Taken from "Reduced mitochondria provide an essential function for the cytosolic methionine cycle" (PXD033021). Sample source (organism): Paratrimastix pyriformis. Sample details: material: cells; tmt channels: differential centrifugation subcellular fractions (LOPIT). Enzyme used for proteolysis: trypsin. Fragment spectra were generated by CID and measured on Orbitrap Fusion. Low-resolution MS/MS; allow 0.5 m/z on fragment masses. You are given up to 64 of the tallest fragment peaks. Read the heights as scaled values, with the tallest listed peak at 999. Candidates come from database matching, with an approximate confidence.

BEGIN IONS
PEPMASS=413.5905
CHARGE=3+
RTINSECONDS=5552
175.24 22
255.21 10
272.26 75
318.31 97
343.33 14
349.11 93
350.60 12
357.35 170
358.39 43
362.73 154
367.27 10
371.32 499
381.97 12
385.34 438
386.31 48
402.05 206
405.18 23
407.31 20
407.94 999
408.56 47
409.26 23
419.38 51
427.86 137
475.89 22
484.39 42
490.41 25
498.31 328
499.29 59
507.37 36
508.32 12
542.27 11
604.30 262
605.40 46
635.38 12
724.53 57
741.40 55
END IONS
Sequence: [+229.1629]-LFNHLLPR
How sure: 99%
PTMs: a TMT 6/10/11-plex tag on the N-terminus | Error: -0.1 ppm | Bond coverage: 6 of 7 | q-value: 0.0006 | Protein: peptidylprolyl isomerase (PAPYR_11920, A0ABQ8U2W1) | Position in protein: 48-55 | Organism: Paratrimastix pyriformis | Observed mass: 1237.750 Da | Residues whose order the peaks leave open: L1-F2
Peak assignments: 407.94 -> precursor-18(3+); 371.32 -> b4(2+); 385.34 -> y3; 498.31 -> y4; 604.30 -> b3; 427.86 -> b5(2+); 318.31 -> y5(2+); 272.26 -> y2; 499.29 -> y4+i; 741.40 -> b4; 386.31 -> y3+i; 605.40 -> b3+i; 484.39 -> b6(2+); 490.41 -> b2; 175.24 -> y1; 635.38 -> y5